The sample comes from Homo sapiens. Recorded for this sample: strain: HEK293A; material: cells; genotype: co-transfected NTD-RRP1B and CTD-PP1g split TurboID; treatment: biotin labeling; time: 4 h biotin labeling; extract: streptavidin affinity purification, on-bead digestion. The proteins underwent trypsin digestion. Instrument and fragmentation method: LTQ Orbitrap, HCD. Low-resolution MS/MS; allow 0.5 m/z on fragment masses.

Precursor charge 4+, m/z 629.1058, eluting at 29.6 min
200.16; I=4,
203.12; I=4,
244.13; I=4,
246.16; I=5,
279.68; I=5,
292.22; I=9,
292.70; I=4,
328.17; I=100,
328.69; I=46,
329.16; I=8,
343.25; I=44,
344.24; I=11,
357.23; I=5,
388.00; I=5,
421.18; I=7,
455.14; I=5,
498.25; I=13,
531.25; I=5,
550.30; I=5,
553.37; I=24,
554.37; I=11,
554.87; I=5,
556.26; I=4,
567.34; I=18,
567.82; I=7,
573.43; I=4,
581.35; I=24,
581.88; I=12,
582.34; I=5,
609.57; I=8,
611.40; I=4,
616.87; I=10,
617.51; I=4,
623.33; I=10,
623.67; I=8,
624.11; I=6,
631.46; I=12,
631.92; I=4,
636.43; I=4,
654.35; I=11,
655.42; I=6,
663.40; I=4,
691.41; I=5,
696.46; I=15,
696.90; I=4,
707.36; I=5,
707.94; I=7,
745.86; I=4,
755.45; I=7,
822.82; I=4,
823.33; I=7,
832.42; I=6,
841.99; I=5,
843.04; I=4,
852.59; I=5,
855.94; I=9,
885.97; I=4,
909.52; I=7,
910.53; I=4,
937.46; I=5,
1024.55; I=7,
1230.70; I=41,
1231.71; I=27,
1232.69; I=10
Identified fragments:
- y2, 246.16
- y3, 343.25
- y5, 553.37
- y7, 755.45
- y8, 852.59
- y9, 909.52
- b2, 200.16
- b3, 328.17
- b6, 691.41
- b9, 1024.55
- b10++, 581.35
- b12++, 696.46
- y6-H2O, 636.43
- a6, 663.40
- y9 isotope, 910.53
Candidate sequences:
1. AQKLLHYLGHVMVNGPTTPIPVK, probability 99%
Modifications: none
Precursor error: -1.9 ppm
Share of listed intensity explained: 38%
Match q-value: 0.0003
Source protein: Pyruvate carboxylase, mitochondrial (PC, P11498)
Position in protein: 497-519
Organism: Homo sapiens